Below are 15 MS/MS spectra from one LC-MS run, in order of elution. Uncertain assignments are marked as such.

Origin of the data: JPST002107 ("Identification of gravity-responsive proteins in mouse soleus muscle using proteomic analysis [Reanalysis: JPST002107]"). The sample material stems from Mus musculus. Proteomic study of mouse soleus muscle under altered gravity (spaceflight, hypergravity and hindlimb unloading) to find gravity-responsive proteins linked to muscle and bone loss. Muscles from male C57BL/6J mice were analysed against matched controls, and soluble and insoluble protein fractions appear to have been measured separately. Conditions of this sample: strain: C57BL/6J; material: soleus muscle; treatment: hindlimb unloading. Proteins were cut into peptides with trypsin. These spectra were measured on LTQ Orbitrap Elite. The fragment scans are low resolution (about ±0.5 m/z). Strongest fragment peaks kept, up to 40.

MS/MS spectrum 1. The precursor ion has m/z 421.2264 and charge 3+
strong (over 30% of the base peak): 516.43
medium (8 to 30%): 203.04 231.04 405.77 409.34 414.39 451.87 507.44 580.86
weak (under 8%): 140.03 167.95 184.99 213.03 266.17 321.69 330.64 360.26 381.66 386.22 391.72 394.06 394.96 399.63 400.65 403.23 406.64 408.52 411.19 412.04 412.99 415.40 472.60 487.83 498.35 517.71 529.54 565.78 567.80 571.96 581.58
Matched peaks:
ion	m/z
y(3)	403.23
y(5)++	330.64
y(7)++	451.87
y(8)++	516.43
y(9)++	580.86
b(2)	231.04
y(8)-H2O++	507.44
a(2)	203.04
Peptide call: TEELEE[Carbamidomethyl]AKKK (prob. 25%) or TEELEEAK[Carbamidomethyl]KK (prob. 20%) or TEELEEAKK[Carbamidomethyl]K (prob. 15%) or TEELE[Carbamidomethyl]EAKKK (prob. 5%)

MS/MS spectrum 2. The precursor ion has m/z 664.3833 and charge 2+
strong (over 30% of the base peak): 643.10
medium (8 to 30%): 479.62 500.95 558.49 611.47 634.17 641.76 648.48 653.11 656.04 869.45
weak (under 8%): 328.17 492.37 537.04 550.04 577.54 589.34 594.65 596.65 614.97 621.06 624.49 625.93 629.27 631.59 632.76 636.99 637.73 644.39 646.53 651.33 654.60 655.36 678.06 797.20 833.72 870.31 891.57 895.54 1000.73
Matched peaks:
ion	m/z
y(5)	589.34
y(9)	1000.73
y(9)++	500.95
y(10)++	558.49
y(11)++	614.97
b(3)	328.17
b(6)	611.47
a(9)	869.45
Peptide call: VLDPEGKGTIKK[Carbamyl] (prob. 20%) or VLDPEGKGTIK[Carbamyl]K (prob. 15%)

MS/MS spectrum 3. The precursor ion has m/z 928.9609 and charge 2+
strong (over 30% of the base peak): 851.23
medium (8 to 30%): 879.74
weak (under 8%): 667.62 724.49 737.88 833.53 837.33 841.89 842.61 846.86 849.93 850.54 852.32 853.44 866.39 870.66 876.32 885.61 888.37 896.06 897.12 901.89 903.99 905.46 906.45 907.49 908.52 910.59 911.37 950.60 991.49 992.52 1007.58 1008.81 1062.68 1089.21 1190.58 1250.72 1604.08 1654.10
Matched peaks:
ion	m/z
y(7)	667.62
y(9)	837.33
y(11)	991.49
y(19)++	851.23
y(20)++	879.74
y(19)-H2O++	841.89
b(11)-NH3	906.45
y(11) M+1	992.52
Peptide call: VGP[Oxidation]P[Oxidation]GPSGNAGPP[Oxidation]GPP[Oxidation]GPVGK (prob. 15%) or VGPP[Oxidation]GPSGNAGP[Oxidation]P[Oxidation]GPP[Oxidation]GPVGK (prob. 10%)

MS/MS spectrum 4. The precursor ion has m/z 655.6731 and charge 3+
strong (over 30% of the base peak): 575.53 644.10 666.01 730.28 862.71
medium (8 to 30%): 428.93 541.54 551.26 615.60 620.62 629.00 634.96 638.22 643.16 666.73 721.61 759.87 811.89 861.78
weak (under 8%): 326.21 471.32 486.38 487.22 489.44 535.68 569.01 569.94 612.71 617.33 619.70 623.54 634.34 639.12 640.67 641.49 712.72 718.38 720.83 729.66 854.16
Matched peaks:
ion	m/z
y(6)++	428.93
y(7)++	486.38
y(8)++	551.26
y(9)++	615.60
y(10)++	666.01
y(11)++	730.28
y(12)++	811.89
y(12)+++	541.54
y(13)++	861.78
b(3)-H2O	326.21
b(5)-H2O	617.33
b(6)-H2O	718.38
Peptide call: ELTYQTEEDRK[Carbamidomethyl]NILR (prob. 30%) or ELTYQTEEDRK[Carbamidomethyl]NLLR (prob. 30%) or ELTYQTEED[Carbamidomethyl]RKNILR (prob. 5%)

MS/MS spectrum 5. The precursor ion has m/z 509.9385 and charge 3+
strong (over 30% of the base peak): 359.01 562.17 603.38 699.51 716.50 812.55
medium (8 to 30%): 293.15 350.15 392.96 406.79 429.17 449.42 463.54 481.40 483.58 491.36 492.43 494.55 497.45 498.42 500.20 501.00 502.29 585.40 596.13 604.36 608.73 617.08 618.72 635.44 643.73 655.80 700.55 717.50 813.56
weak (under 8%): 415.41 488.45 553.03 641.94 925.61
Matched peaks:
ion	m/z
y(4)	492.43
y(5)	603.38
y(6)	716.50
y(6)++	359.01
y(7)++	415.41
y(10)++	608.73
b(6)	699.51
b(7)	812.55
b(8)	925.61
b(8)++	463.54
y(5)-H2O	585.40
y(5) M+1	604.36
y(6) M+1	717.50
b(7) M+1	813.56
Peptide call: KLAEQELIE[Dehydrated]TSER (prob. 60%) or KLAEQELIETS[Dehydrated]ER (prob. 10%) or KLAEQELIETSE[Dehydrated]R (prob. 10%) or KLAEQELIET[Dehydrated]SER (prob. 10%)

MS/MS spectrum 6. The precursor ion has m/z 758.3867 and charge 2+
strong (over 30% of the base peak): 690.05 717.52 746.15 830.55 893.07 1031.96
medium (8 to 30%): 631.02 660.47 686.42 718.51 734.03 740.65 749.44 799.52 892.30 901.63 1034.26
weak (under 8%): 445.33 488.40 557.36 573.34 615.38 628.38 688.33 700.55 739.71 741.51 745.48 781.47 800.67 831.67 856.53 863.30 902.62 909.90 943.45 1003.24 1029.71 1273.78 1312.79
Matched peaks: no ion series assigned
Peptide call: none found

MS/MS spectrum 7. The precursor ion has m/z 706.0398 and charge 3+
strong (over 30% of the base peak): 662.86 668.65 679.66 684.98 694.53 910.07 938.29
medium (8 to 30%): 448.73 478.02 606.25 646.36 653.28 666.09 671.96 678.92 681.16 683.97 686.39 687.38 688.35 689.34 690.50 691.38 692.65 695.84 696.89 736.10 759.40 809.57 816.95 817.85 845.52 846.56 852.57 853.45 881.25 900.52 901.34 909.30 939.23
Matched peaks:
ion	m/z
y(5)	646.36
y(6)	759.40
y(10)++	606.25
y(13)++	816.95
y(14)++	852.57
b(11)++	679.66
b(12)++	736.10
Peptide call: [Carbamidomethyl]-IKNAYEESLDHLETLKR (prob. 15%) or IK[Carbamidomethyl]NAYEESLDHLETLKR (prob. 10%)

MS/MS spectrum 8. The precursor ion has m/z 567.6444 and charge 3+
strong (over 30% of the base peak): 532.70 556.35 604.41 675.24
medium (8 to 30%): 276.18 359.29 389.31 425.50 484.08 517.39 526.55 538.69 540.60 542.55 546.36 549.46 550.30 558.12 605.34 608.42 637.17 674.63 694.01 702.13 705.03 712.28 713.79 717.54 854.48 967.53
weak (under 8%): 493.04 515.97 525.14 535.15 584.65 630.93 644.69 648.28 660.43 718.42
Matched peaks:
ion	m/z
y(2)	276.18
y(3)	389.31
y(4)	517.39
y(5)	604.41
y(6)	717.54
y(6)++	359.29
y(9)++	515.97
y(11)++	644.69
y(12)++	702.13
b(8)++	493.04
b(9)++	549.46
b(12)++	713.79
b(9)-H2O++	540.60
y(5) M+1	605.34
y(6) M+1	718.42
Peptide call: [Carbamidomethyl]-QLDEKEALISQLTR (prob. 55%)

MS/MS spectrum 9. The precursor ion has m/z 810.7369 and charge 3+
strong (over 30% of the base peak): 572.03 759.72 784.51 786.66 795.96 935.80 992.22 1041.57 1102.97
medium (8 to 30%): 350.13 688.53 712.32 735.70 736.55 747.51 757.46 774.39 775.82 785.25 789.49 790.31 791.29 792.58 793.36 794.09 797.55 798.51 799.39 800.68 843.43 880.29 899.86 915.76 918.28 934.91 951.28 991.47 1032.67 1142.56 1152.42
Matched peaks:
ion	m/z
y(10)	1142.56
y(10)++	572.03
y(13)++	786.66
y(15)++	899.86
y(16)++	934.91
y(17)++	991.47
b(2)	350.13
b(13)-H2O++	797.55
Peptide call: YE[Carbamidomethyl]VLALLYHEPPEDDKASQR (prob. 20%) or [Carbamidomethyl]-YEVLALLYHEPPEDDKASQR (prob. 15%)

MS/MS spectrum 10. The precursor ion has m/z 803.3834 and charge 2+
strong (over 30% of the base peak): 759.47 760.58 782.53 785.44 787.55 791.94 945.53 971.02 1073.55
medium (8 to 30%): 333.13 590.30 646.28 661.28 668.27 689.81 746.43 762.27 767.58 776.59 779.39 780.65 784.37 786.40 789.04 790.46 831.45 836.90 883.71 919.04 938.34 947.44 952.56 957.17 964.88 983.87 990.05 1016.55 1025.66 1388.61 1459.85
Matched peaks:
ion	m/z
y(6)	668.27
y(7)	831.45
y(8)	945.53
y(9)	1016.55
y(10)	1073.55
y(12)++	646.28
y(13)++	689.81
y(14)++	746.43
b(6)	590.30
b(7)	661.28
b(9)	938.34
b(13)	1388.61
Peptide call: [Carbamyl]-ALSSMGANYSSYLAK (prob. 90%)

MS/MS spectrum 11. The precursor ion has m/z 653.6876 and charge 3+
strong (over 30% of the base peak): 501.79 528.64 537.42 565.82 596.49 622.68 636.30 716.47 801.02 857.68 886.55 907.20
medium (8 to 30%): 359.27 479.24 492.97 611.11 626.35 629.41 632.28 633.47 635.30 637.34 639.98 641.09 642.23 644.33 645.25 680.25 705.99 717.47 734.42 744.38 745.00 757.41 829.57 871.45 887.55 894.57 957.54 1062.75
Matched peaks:
ion	m/z
y(3)	359.27
y(6)	716.47
y(7)	829.57
y(8)	886.55
y(9)	957.54
y(9)++	479.24
b(7)	871.45
b(8)++	501.79
b(9)++	537.42
b(10)++	565.82
b(11)++	622.68
b(12)++	680.25
b(13)++	744.38
b(14)++	801.02
b(15)++	857.68
b(16)++	907.20
b(8)-H2O++	492.97
y(6) M+1	717.47
y(8) M+1	887.55
Peptide call: VK[Carbamidomethyl]NLTEEMAGLDEIIVK (prob. 25%) or [Carbamidomethyl]-VKNLTEEMAGLDEIIVK (prob. 20%) or VKNLTEE[Carbamidomethyl]MAGLDEIIVK (prob. 20%) or VKNLTE[Carbamidomethyl]EMAGLDEIIVK (prob. 15%)

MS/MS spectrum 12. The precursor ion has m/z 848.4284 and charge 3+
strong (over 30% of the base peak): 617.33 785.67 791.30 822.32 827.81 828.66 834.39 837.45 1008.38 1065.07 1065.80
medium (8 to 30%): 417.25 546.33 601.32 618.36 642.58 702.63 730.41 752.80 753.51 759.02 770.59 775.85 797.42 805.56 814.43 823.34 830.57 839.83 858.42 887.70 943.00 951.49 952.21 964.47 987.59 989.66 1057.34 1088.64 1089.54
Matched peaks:
ion	m/z
y(4)	417.25
y(5)	546.33
y(6)	617.33
y(7)	730.41
y(8)	858.42
y(9)	987.59
y(10)	1088.64
y(11)++	601.32
y(13)++	702.63
y(14)++	759.02
y(16)++	887.70
y(17)++	951.49
y(18)++	1008.38
y(19)++	1065.07
y(21)+++	791.30
b(14)-H2O++	834.39
y(6) M+1	618.36
Peptide call: [Carbamyl]-ENKNLQQEISDLTEQIAEGGKR (prob. 75%) or ENK[Carbamyl]NLQQEISDLTEQIAEGGKR (prob. 10%)

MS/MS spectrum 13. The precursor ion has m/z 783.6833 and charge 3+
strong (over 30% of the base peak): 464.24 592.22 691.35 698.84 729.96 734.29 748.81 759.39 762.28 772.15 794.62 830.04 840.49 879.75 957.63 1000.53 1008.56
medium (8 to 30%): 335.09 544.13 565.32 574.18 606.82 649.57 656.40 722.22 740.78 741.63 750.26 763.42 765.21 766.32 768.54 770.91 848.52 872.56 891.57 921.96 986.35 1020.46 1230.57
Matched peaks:
ion	m/z
y(2)	335.09
y(3)	464.24
y(4)	592.22
y(5)	691.35
y(6)	762.28
y(7)	891.57
y(8)	1020.46
b(5)	544.13
b(7)	759.39
b(8)	872.56
b(9)	1000.53
b(11)	1230.57
b(13)++	729.96
b(14)++	794.62
b(15)++	830.04
b(16)++	879.75
y(4)-H2O	574.18
b(11)-H2O++	606.82
b(12)-H2O++	656.40
y(6) M+1	763.42
Peptide call: M[Oxidation]DAD[Dehydrated]LSQLQTEVEEAVQEC[Carbamidomethyl]R (prob. 40%) or M[Oxidation]D[Dehydrated]ADLSQLQTEVEEAVQEC[Carbamidomethyl]R (prob. 25%) or M[Oxidation]DADLS[Dehydrated]QLQTEVEEAVQEC[Carbamidomethyl]R (prob. 20%)

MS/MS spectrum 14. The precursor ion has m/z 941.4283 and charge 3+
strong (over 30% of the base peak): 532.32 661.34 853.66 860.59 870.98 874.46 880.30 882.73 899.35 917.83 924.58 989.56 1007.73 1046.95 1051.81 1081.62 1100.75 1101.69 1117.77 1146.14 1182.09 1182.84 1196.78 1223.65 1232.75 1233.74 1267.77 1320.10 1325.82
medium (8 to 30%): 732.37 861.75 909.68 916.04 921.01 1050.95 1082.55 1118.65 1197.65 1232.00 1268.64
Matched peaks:
ion	m/z
y(5)	532.32
y(6)	661.34
y(7)	732.37
y(8)	860.59
y(9)	989.56
y(11)	1117.77
y(18)++	1007.73
y(19)++	1050.95
y(20)++	1100.75
y(21)++	1182.09
b(14)++	853.66
b(16)++	917.83
b(19)++	1081.62
b(20)++	1146.14
b(21)++	1196.78
b(22)++	1232.00
b(23)++	1267.77
y(8) M+1	861.75
y(11) M+1	1118.65
Peptide call: [Carbamyl]-AIMTYVSC[Carbamidomethyl]FYHAFAGAEQAETAANR (prob. 55%)

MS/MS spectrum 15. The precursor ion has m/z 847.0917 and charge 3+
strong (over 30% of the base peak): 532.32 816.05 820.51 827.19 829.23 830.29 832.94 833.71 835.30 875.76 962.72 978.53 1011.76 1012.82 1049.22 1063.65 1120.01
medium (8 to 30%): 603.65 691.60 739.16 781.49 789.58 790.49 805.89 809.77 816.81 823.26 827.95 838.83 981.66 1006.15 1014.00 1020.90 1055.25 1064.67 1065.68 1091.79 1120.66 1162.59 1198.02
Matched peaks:
ion	m/z
y(7)	875.76
y(8)	962.72
y(9)	1063.65
y(10)	1162.59
y(19)++	1120.01
b(12)++	739.16
b(13)++	789.58
b(14)++	832.94
y(9) M+1	1064.67
Peptide call: EK[Carbamyl]SEFKLELDDVTSNMEQIIK (prob. 20%) or [Carbamyl]-EKSEFKLELDDVTSNMEQIIK (prob. 10%) or EKSEFK[Carbamyl]LELDDVTSNMEQIIK (prob. 5%)